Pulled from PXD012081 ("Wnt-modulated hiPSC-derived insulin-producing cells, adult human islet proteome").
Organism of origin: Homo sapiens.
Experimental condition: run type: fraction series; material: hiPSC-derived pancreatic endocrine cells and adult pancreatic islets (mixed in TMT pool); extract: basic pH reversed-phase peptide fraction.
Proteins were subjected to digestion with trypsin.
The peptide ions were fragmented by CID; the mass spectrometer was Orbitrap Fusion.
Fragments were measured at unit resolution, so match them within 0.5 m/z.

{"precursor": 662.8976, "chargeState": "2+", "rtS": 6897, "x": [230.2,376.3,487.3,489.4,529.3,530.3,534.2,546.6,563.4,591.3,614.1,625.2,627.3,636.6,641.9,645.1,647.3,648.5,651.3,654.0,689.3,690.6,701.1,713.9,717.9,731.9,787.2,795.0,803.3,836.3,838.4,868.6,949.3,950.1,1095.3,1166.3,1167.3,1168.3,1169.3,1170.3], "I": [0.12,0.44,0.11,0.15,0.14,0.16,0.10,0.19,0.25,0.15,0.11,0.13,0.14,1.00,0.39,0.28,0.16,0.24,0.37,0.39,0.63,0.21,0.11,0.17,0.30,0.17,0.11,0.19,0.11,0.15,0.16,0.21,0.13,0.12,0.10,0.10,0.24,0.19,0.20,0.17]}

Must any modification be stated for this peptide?
Yes, it bears a TMT 6/10/11-plex tag on the N-terminus and a TMT 6/10/11-plex tag on K8.

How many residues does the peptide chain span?
It has 8 residues.

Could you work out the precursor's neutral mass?
1323.781 Da [(m/z − 1.00728) × 2].

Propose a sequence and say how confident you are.
(+229.16)-GSLSDFLK(+229.16)
Posterior probability: 0.98

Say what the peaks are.
376.3 [y1]; 487.3 [b3]; 489.4 [y2]; 636.6 [y3]; 654.0 [parent-H2O²⁺]; 689.3 [b5]; 836.3 [b6]; 838.4 [y5]